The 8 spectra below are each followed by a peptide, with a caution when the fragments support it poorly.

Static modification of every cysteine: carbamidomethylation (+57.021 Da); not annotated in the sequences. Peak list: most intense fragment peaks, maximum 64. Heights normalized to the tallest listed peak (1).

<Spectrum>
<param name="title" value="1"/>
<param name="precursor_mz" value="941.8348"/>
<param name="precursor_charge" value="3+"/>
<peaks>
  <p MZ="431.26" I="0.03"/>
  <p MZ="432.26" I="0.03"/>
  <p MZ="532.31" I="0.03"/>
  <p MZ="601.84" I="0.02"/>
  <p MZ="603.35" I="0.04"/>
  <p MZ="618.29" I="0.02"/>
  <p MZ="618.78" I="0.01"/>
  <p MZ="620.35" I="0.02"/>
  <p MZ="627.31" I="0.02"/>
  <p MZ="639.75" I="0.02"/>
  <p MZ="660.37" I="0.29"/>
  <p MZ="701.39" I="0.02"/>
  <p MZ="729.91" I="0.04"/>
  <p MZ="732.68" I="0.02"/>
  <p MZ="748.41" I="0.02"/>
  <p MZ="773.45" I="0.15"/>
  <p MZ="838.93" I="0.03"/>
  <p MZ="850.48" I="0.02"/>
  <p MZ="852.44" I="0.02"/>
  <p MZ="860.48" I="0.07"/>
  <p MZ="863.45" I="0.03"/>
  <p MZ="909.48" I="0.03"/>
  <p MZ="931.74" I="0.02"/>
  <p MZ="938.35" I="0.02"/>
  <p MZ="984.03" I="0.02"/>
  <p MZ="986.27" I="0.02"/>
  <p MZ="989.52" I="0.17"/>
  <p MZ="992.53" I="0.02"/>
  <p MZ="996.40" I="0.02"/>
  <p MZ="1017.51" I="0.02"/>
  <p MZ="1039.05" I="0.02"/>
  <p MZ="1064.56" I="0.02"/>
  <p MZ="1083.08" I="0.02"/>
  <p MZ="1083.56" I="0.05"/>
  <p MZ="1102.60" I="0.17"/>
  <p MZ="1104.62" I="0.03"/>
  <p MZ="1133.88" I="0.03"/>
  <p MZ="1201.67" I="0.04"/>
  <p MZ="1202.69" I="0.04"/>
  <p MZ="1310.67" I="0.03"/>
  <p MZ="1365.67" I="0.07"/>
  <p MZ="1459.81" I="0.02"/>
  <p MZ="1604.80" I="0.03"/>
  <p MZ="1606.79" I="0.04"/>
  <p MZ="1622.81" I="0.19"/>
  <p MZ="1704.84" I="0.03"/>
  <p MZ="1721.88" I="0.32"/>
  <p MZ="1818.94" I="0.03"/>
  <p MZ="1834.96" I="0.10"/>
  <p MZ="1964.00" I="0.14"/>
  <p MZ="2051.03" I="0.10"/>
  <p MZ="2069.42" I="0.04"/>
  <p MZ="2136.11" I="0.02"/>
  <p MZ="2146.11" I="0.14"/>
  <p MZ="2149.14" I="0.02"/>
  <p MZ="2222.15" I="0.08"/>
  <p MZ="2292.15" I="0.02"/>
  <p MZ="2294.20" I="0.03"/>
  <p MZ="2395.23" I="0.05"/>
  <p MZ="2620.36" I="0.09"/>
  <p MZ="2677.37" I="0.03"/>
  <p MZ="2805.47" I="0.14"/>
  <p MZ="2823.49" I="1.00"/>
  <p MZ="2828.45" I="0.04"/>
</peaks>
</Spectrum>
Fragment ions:
431.26	y4
532.31	y5
603.35	y6
618.29	b11-NH3²⁺
620.35	b5
660.37	y7
701.39	y13²⁺
729.91	y14²⁺
748.41	b6
773.45	y8
852.44	b15-H2O²⁺
860.48	y9
909.48	b16-NH3²⁺
989.52	y10
1017.51	b18-NH3²⁺
1102.60	y11
1201.67	y12
1310.67	b24²⁺
1365.67	b12
1604.80	b14-H2O
1622.81	b14
1704.84	b15-NH3
1721.88	b15
1834.96	b16
1964.00	b17
2051.03	b18
2146.11	b19-H2O
2292.15	b21
2620.36	b24
2677.37	b25
2823.49	parent
Best hit: QHLQIQSSQSDLGK(lac)VIESLGATNLGK (prob. 90%)
Protein match: Glycine N-acyltransferase-like protein Keg1 (Keg1, Q9DCY0)
Organism: Mus musculus
Order not fixed by the main ion series: Q1-I5, S7-L12, N23-L24

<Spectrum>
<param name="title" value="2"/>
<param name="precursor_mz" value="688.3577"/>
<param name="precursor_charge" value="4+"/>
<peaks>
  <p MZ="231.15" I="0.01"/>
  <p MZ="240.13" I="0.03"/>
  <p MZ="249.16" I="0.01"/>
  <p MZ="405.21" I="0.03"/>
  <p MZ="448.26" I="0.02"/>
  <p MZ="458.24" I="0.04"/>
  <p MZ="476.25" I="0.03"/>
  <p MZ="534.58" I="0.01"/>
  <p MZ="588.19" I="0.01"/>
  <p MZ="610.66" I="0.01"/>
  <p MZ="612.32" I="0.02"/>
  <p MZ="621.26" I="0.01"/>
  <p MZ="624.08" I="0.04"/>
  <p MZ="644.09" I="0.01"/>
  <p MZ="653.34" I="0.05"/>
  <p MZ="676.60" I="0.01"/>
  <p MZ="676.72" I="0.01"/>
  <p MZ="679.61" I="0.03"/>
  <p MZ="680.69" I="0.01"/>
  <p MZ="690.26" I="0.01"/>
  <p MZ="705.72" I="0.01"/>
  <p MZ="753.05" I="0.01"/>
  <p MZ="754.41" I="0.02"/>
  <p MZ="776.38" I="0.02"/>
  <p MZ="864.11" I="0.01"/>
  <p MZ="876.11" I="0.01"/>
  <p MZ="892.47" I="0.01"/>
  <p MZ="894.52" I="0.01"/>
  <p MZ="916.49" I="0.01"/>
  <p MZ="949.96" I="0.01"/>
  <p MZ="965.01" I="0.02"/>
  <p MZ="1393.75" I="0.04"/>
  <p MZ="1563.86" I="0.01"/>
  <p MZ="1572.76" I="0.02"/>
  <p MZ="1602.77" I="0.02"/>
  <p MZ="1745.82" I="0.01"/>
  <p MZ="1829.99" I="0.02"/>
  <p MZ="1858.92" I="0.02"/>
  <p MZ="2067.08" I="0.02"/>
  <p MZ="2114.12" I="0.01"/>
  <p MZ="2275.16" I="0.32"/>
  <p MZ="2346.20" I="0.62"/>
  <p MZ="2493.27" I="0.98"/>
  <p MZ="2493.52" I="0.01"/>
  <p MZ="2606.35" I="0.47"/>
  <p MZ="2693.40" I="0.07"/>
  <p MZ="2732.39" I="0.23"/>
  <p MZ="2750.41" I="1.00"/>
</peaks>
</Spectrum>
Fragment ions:
240.13	b3-H2O
405.21	b4
448.26	a5
458.24	b5-H2O
476.25	b5
610.66	y15³⁺
624.08	y21⁴⁺
676.72	y17³⁺
705.72	y18³⁺
965.01	y16²⁺
1393.75	y11
1563.86	y13
1745.82	b16
1829.99	y15
1858.92	b17
2275.16	b20
2346.20	y20
2493.27	y21
2606.35	y22
2693.40	y23
2750.41	parent
Best hit: GSLFACSVVHEGLHNHLTTK(hib)TISR (prob. 75%)

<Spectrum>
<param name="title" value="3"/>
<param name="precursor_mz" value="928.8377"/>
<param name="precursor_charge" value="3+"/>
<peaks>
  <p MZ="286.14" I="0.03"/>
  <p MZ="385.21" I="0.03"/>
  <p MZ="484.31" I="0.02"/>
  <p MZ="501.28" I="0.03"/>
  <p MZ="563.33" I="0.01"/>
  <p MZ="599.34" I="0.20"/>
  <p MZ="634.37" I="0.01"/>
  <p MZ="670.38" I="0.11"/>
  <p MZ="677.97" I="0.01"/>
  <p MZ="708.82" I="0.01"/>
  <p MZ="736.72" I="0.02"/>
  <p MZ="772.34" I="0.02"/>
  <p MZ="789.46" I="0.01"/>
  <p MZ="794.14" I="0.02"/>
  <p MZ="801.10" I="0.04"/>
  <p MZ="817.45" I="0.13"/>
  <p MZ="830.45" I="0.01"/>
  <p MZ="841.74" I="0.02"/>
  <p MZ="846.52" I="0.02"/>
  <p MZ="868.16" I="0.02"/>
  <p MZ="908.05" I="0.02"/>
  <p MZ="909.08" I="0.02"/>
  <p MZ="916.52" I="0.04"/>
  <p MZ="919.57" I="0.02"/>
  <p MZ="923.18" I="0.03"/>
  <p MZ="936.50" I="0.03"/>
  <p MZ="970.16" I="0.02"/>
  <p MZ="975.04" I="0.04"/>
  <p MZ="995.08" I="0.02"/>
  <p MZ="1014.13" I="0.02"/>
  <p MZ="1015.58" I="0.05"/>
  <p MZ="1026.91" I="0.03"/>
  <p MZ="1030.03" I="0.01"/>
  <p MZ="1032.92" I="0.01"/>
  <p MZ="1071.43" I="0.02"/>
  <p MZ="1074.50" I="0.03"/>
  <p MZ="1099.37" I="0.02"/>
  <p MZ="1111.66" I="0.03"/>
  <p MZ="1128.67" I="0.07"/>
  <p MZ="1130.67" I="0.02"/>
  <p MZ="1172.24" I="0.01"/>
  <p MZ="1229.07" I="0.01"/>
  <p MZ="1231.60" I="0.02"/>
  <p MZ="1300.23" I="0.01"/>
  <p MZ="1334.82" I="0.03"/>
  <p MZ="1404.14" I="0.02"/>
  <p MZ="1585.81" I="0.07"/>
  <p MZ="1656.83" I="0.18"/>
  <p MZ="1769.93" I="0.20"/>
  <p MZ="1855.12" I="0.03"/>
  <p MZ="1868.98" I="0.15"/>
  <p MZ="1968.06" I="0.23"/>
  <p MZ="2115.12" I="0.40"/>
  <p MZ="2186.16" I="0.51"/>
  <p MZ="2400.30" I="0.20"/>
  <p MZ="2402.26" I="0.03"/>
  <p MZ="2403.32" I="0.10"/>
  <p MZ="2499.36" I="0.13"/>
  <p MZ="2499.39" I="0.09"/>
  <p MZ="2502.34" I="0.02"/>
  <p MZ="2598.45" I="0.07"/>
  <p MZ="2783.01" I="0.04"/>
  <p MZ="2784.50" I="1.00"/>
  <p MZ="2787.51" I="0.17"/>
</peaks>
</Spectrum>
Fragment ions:
286.14	b3
385.21	b4
599.34	b5
670.38	b6
817.45	b7
916.52	b8
1015.58	b9
1128.67	b10
1585.81	y13
1656.83	y14
1769.93	y15
1868.98	y16
1968.06	y17
2115.12	y18
2186.16	y19
2400.30	y20
2499.36	y21
2598.45	y22
2784.50	parent
Best hit: GEVVK(hib)AFVVLAPEFLSHDRDQLTK (prob. 40%)

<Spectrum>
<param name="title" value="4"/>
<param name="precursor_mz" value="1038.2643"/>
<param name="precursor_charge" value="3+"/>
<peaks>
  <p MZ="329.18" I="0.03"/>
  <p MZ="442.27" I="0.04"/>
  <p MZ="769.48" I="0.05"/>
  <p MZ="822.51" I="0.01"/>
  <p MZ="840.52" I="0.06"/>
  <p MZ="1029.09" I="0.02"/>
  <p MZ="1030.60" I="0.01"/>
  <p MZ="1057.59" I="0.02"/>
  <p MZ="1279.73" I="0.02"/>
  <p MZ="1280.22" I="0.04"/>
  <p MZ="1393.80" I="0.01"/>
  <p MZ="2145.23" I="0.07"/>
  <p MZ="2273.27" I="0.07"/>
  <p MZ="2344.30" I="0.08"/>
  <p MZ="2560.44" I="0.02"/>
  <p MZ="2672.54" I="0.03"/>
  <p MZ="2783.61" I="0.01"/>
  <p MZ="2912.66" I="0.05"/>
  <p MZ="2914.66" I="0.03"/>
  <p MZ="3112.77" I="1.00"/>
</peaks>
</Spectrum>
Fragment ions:
329.18	b3
442.27	b4
769.48	b6
822.51	b7-H2O
840.52	b7
1029.09	y18²⁺
1279.73	y22²⁺
2273.27	y20
2344.30	b20
2912.66	y25
3112.77	parent
Best hit: SIQIIK(hib)AESPVFVQTDKPIYKPGQIVK (prob. 40%)

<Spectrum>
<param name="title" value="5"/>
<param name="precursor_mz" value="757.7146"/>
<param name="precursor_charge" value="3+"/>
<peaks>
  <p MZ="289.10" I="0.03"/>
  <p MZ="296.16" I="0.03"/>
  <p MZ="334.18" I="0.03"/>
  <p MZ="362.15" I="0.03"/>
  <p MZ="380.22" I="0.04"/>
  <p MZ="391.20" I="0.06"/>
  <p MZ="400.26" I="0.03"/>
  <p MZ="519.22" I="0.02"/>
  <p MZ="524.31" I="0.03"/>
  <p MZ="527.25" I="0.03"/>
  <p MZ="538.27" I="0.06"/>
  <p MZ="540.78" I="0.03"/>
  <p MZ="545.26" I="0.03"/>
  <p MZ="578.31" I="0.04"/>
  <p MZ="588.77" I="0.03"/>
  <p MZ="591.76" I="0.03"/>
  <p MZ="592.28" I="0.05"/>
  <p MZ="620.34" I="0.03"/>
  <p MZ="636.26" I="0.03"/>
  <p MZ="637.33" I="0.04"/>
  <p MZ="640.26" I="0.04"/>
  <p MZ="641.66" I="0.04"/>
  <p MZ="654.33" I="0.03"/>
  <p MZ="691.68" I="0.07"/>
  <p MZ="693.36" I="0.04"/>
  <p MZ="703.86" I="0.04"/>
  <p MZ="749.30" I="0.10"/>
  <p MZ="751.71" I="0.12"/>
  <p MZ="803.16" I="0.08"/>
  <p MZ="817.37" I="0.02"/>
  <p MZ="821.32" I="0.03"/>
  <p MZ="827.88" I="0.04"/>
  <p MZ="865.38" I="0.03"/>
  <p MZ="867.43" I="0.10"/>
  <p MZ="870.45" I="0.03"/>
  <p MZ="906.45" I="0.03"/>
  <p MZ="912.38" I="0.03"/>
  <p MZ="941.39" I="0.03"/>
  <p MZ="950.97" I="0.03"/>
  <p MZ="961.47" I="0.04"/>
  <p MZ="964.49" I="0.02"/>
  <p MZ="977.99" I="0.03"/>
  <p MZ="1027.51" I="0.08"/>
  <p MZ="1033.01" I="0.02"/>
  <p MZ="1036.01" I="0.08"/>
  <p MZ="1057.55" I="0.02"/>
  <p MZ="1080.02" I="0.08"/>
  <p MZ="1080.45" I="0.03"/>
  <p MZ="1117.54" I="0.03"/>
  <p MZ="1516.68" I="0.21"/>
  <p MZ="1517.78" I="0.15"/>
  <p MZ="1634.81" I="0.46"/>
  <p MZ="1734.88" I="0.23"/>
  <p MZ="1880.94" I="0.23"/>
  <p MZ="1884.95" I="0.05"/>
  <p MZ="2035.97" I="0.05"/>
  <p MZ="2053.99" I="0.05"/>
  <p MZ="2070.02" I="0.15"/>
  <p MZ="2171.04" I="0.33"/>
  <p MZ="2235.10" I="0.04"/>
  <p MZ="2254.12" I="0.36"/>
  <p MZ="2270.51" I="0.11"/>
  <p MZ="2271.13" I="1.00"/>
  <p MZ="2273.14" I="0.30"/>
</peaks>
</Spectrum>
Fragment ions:
391.20	b3
538.27	b4
637.33	b5
654.33	y11²⁺
703.86	y12²⁺
751.71	parent-H2O³⁺
867.43	y15²⁺
964.49	b8
1027.51	y17-NH3²⁺
1036.01	y17²⁺
1634.81	y14
1880.94	y16
2053.99	y17-NH3
2271.13	parent
Best hit: ISW(kyn)FVNNVEVHTAQTQTHR (prob. 40%)

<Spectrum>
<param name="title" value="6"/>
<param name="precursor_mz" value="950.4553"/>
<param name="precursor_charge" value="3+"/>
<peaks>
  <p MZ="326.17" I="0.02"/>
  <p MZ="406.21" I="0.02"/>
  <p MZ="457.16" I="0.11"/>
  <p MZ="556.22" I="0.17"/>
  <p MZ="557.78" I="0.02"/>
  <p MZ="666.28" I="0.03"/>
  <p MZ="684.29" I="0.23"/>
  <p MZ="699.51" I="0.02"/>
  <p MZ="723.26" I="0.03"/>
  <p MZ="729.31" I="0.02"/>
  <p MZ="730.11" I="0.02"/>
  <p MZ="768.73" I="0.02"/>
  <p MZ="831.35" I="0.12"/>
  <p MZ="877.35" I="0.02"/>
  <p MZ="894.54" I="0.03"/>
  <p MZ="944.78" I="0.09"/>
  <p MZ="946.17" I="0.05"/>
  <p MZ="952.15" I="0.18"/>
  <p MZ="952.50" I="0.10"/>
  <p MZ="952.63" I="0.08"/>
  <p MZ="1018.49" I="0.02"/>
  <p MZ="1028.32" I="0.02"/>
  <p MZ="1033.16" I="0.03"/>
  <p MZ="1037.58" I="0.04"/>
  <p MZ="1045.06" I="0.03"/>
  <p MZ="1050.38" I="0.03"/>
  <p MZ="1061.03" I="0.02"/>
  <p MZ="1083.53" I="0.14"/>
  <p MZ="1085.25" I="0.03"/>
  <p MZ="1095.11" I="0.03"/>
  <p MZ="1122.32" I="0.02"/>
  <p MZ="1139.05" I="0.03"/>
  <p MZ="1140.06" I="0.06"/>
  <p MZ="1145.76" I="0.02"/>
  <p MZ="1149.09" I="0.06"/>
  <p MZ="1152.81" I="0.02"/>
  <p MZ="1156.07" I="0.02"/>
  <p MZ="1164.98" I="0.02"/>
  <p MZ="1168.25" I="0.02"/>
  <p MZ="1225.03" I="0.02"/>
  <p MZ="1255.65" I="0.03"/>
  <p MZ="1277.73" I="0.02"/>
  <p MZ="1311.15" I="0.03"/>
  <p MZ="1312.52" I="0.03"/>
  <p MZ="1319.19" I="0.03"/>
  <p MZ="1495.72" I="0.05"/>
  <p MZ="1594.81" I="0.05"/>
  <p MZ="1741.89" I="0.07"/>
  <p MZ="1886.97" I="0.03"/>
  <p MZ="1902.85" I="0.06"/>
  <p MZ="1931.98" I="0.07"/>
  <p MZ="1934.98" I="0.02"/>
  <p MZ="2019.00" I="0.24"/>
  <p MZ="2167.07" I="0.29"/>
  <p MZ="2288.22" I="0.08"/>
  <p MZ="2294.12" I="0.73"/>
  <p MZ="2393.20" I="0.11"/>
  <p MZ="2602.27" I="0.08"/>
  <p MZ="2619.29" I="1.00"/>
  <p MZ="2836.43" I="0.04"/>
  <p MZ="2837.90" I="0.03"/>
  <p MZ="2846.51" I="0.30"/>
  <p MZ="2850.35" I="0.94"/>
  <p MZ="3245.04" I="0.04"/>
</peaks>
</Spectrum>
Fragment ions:
326.17	int(PEV)
457.16	b4
556.22	b5
666.28	b6-H2O
684.29	b6
831.35	b7
944.78	parent-NH3³⁺
1037.58	y9
1083.53	y18²⁺
1139.05	y19-NH3²⁺
1495.72	y13
1594.81	y14
1741.89	y15
1931.98	y16
2019.00	y17
2294.12	y19
2393.20	y20
2602.27	y22-NH3
2619.29	y22
Best hit: DDPEVQFSW(kyn)FVDDVEVHTAQTKPR (prob. 40%)

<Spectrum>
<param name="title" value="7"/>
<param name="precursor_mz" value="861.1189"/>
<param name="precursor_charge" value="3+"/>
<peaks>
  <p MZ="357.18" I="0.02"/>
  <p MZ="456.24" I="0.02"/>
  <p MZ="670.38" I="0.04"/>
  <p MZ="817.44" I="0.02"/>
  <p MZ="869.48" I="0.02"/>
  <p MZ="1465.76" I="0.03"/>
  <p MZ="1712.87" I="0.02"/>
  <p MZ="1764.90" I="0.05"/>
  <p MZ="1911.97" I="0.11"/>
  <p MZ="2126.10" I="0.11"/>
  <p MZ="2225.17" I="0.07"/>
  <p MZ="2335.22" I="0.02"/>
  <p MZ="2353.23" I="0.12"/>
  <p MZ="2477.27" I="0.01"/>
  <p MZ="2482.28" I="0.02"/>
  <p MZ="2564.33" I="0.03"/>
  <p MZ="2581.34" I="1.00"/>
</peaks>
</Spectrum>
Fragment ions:
357.18	b3
456.24	b4
670.38	b5
817.44	b6
869.48	y8
1465.76	y13
1712.87	b14
1764.90	y16
1911.97	y17
2126.10	y18
2225.17	y19
2335.22	y20-H2O
2353.23	y20
2482.28	y21
2581.34	parent
Best hit: VEQVK(hib)FDALTMHVQPQVAAQQK (prob. 40%)

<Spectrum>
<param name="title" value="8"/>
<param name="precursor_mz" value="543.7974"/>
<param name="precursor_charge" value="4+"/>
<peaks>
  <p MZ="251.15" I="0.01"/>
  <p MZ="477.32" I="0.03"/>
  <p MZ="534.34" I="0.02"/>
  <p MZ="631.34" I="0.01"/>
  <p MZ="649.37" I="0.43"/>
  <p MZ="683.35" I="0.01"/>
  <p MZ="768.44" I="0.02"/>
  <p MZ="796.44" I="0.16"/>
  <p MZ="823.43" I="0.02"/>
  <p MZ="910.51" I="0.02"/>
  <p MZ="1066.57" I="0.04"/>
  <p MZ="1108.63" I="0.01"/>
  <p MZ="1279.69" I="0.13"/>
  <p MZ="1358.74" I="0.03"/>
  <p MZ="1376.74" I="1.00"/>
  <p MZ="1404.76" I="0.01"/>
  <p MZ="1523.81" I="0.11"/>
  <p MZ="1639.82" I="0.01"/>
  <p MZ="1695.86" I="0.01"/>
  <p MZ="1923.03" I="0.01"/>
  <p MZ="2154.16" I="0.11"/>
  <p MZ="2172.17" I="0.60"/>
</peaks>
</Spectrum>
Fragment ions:
251.15	b2
477.32	b4
534.34	b5
631.34	y9-H2O²⁺
649.37	b6
768.44	a7
796.44	b7
823.43	y6
1279.69	y9
1358.74	y10-H2O
1376.74	y10
1523.81	y11
1695.86	y13
2172.17	parent
Best hit: HLLLGDFPK(hib)EIHFHVQR (prob. 35%)

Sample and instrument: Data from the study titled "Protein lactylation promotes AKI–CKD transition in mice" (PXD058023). Organism(s): Mus musculus. Proteolysis was carried out with trypsin. Instrument used: timsTOF Pro. Fragments with a clear isotope pattern were recalculated as singly charged ions.